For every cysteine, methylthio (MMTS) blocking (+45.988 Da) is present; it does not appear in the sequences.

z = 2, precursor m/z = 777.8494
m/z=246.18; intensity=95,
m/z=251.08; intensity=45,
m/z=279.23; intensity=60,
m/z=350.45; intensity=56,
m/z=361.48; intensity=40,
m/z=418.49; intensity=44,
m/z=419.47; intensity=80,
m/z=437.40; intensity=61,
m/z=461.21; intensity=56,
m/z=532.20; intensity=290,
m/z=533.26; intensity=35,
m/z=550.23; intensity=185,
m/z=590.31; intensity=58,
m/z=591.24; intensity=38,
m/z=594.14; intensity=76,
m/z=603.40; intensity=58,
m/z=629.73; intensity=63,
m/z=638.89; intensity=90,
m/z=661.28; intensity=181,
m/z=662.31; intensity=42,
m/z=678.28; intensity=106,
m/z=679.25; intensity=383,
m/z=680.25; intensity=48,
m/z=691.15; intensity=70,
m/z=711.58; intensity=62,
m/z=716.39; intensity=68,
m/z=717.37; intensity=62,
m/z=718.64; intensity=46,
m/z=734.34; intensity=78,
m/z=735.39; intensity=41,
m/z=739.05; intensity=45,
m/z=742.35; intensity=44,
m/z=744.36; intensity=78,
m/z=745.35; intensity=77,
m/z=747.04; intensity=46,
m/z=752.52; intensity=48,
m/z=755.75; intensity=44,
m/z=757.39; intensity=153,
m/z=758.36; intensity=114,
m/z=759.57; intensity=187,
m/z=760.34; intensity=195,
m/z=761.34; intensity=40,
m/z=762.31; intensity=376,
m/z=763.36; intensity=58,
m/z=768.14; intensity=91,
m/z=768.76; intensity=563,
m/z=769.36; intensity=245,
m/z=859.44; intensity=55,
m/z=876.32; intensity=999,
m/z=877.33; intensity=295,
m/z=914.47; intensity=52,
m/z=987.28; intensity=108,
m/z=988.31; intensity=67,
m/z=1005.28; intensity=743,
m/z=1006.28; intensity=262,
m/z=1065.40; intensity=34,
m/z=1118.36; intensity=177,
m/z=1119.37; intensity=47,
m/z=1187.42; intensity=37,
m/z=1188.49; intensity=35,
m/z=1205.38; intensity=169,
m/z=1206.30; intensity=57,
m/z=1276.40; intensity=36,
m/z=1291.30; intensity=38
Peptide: DYASLETPSTEDAR, 99%
Modifications: none
Theoretical neutral mass: 1553.6845 Da
Explained intensity: 65%
Bond coverage: 9 of 13
Measured neutral mass: 1553.684 Da
Order not shown by the fragments: D1-Y2, T7-P8, E11-D12, A13-R14
Fragment annotation:
- 246.18: y2
- 251.08: a2
- 532.20: b5-H2O
- 533.26: b5-H2O isotope
- 550.23: b5
- 591.24: y5
- 603.40: y11(2+)
- 638.89: y12(2+)
- 661.28: b6-H2O or y6-NH3
- 678.28: y6
- 679.25: b6
- 680.25: b6 isotope
- 757.39: y7-H2O
- 762.31: b7-H2O
- 763.36: b7-H2O isotope
- 768.76: parent-H2O(2+)
- 876.32: y8
- 987.28: y9-H2O
- 1005.28: y9
- 1006.28: y9 isotope
- 1065.40: b10
- 1118.36: y10
- 1119.37: y10 isotope
- 1187.42: y11-H2O
- 1205.38: y11
- 1206.30: y11 isotope

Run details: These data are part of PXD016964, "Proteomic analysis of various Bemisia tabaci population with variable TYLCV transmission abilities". The biological source of the sample is Bemisia tabaci. Recorded for this sample: material: whole adult insects; medium: cotton seedlings. Digestion of the proteins employed trypsin. Acquisition was done on LTQ Orbitrap Velos. Low-resolution MS/MS; allow 0.5 m/z on fragment masses.